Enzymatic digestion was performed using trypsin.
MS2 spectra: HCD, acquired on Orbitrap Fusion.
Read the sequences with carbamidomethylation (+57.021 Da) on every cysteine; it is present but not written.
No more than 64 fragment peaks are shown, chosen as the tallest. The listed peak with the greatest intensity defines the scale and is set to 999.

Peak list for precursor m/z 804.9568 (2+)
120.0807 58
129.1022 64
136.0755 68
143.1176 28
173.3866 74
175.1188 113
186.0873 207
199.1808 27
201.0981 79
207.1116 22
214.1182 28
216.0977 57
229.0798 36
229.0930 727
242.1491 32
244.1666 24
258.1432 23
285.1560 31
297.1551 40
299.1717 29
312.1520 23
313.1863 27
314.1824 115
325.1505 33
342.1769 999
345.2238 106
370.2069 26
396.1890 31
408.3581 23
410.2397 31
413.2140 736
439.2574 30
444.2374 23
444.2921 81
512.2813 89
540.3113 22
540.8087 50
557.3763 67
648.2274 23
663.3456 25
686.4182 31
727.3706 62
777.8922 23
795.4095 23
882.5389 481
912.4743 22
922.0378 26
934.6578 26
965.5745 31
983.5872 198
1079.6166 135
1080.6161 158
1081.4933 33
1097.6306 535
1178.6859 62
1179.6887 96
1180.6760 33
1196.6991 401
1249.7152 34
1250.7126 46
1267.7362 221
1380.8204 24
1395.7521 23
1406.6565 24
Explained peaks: 342.1769 = b3, 413.2140 = b4, 229.0930 = b2, 1097.6306 = y10, 882.5389 = y8, 1196.6991 = y11, 1267.7362 = y12, 983.5872 = y9, 1080.6161 = y10-H2O isotope, 1079.6166 = y10-H2O, 314.1824 = a3, 175.1188 = y1, 345.2238 = y3, 512.2813 = b5, 444.2921 = y4, 201.0981 = a2, 557.3763 = y5, 727.3706 = b7, 1178.6859 = y11-H2O, 216.0977 = internal NT, 540.8087 = y10-NH3^2, 1250.7126 = y12-NH3, 1249.7152 = y12-H2O, 325.1505 = b3-NH3, 242.1491 = internal QL, 285.1560 = internal AVN, 396.1890 = b4-NH3, 686.4182 = y6, 965.5745 = y9-H2O, 439.2574 = internal PVEI, 214.1182 = internal VN, 313.1863 = internal QLA, 1380.8204 = y13, 540.3113 = y10-H2O^2
Peptide: [+43.0058]-GQLAVNTPVEIVGIR
Certainty: good, 90%
Competing matches: none in contention
Modified residues: carbamylation on the N-terminus; Chemical formula: C70H121N21O22; Calculated mass: 1607.8995 Da; Matched intensity: 83%; Bonds covered: 11 of 14; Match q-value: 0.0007; Residues whose order the peaks leave open: G1-Q2, P8-V9, G13-I14